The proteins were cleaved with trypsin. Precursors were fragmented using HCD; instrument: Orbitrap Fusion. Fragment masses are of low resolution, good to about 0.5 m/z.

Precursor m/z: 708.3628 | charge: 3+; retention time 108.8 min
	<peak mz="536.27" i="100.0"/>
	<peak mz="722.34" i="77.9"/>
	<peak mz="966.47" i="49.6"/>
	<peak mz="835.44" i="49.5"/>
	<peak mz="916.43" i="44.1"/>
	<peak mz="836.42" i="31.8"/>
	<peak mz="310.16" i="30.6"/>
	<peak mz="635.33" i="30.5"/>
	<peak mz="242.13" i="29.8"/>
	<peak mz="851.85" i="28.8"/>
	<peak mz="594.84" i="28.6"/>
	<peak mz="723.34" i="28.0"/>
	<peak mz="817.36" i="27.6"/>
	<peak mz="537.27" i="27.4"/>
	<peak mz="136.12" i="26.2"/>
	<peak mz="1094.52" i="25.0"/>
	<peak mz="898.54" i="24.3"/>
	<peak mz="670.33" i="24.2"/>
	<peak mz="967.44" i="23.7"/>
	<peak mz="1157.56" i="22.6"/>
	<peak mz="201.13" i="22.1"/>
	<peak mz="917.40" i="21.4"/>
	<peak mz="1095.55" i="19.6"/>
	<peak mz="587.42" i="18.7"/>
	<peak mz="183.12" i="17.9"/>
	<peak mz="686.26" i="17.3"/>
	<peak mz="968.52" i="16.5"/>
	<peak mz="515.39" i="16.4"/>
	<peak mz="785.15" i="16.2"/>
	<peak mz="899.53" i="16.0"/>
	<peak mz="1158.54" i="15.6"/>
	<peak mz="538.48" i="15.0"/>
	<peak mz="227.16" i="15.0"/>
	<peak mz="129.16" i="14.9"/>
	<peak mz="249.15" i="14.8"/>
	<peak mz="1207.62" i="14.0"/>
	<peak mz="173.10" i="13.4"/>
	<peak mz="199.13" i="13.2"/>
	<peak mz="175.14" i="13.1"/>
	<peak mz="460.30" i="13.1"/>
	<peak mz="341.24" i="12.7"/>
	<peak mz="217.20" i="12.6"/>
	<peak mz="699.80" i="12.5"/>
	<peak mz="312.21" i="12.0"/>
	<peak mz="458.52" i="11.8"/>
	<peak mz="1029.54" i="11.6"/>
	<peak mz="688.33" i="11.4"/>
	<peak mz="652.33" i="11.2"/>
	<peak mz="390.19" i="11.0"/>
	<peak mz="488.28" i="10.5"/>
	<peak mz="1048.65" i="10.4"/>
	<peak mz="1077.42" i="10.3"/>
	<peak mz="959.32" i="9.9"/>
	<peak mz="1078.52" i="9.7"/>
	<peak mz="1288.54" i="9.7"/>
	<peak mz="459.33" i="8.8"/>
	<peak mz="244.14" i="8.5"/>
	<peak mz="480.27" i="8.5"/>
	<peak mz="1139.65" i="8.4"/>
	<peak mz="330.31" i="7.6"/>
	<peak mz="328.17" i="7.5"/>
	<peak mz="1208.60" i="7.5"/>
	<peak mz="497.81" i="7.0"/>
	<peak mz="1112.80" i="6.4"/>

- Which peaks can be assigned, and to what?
  310.16 is y2 +YK, 536.27 is y4 +PE, 635.33 is y5 +V, 722.34 is y6 +S, 835.44 is y7 +L, 966.47 is y8 +M, 1094.52 is y9 +Q, 1207.62 is y10 +L, 201.13 is b2 +LS, 330.31 is b3 +E, 670.33 is b6 +PDQ, 817.36 is b7 +F, 916.43 is b8 +V, 1029.54 is b9 +L, 515.39 is b9 2+, 1157.56 is b10 +Q, 1288.54 is b11 +M, 129.16 is y1-H2O, 183.12 is b2-H2O, 312.21 is b3-H2O, 652.33 is b6-H2O, 173.10 is a2, 898.54 is b16-H2O 2+ or b8-H2O, 136.12 is immonium Y, 537.27 is y4 iso1, 723.34 is y6 iso1, 836.42 is y7 iso1, 917.40 is b8 iso1, 967.44 is y8 iso1, 1095.55 is y9 iso1, 1158.54 is b10 iso1, 1208.60 is y10 iso1

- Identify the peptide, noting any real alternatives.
  * LSEPDQFVLQMLSVPEYK: 0.99

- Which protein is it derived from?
  Delphilin (Grid2ip, Q0QWG9), residues 952 to 969.

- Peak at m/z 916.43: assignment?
  mz=916.43; ion=b8; description=the first 8 residues (LSEPDQFV), charge 1+

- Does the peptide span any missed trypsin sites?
  None.